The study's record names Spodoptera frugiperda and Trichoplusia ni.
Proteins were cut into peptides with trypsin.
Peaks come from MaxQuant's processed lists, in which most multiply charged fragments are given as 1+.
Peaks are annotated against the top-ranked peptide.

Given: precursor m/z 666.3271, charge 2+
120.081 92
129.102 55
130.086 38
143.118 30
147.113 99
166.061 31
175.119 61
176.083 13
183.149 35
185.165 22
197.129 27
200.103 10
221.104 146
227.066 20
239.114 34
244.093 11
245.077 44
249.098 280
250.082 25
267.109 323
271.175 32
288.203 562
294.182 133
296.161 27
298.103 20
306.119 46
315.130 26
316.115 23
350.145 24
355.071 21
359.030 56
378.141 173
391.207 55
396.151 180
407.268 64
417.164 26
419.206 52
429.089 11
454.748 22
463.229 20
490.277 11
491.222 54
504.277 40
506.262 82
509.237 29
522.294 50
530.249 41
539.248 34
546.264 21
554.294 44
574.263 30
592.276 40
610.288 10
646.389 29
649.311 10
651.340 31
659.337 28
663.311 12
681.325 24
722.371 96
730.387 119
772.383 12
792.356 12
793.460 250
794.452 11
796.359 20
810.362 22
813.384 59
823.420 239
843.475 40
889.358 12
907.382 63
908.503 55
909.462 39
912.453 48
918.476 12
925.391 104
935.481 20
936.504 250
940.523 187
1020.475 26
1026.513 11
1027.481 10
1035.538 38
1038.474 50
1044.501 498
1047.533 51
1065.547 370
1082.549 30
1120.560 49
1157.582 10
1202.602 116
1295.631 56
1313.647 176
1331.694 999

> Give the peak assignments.
y1 +K at 147.11, y2 +F at 294.18, y3 +L at 407.27, y4 +D at 522.29, y5 +E at 651.34, y6 +A at 722.37, y7 +T at 823.42, y8 +L at 936.50, y9 +E at 1065.55, y10 +H at 1202.60, b2 +EH at 267.11, b3 +E at 396.15, b4 +L at 509.24, b5 +T at 610.29, b6 +A at 681.33, b7 +E at 810.36, b8 +D at 925.39, b9 +L at 1038.47, y1-H2O at 129.10, y1-NH3 at 130.09, y4-H2O at 504.28, y9-H2O at 1047.53, b2-H2O at 249.10, b3-H2O at 378.14, b4-H2O at 491.22, b5-H2O at 592.28, b6-H2O at 663.31, b7-H2O at 792.36, b8-H2O at 907.38, b9-H2O at 1020.48, a2 at 239.11, int ED-H2O at 227.07, int ED at 245.08, int AED-H2O at 298.10, int AED at 316.12, int TAED at 417.16, immonium F at 120.08

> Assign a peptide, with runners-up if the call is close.
EHELTAEDLFK
Match confidence: confident

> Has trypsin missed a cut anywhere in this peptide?
The peptide contains none.